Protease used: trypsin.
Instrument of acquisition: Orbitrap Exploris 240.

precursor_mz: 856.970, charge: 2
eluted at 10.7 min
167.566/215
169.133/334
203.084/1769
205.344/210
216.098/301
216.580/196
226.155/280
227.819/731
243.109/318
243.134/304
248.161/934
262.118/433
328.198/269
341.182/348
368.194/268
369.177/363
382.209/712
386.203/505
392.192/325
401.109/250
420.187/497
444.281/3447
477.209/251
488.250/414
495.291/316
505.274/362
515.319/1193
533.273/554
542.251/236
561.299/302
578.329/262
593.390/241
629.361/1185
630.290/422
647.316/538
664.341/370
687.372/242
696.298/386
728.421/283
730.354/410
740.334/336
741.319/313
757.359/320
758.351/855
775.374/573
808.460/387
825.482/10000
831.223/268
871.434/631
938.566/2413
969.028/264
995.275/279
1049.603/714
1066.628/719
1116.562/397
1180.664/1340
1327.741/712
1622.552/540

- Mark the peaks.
  248.16 = y2; 444.28 = y4; 515.32 = y5; 629.36 = y6; 825.48 = y8; 938.57 = y9; 1066.63 = y10; 1180.66 = y11; 1327.74 = y12; 386.20 = b4; 533.27 = b5; 647.32 = b6; 775.37 = b7; 808.46 = y8-17; 1049.60 = y10-17; 368.19 = b4-18; 369.18 = b4-17; 630.29 = b6-17; 757.36 = b7-18; 758.35 = b7-17; 871.43 = b8-17; 505.27 = a5; 216.10 = internal-TN; 243.11 = internal-NQ; 262.12 = internal-NF; 382.21 = internal-PVNA; 420.19 = internal-GTNF; 477.21 = internal-TNFN; 578.33 = internal-PVNAPV

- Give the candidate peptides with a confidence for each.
  1) IGTNFNQLPVNAPVTK 99%

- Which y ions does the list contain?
  y2, y4, y5, y6, y8, y9, y10, y11 and y12.

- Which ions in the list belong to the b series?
  b4, b5, b6 and b7.

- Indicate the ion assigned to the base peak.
  m/z 825.482 = y8; the last 8 residues (PVNAPVTK), charge 1+.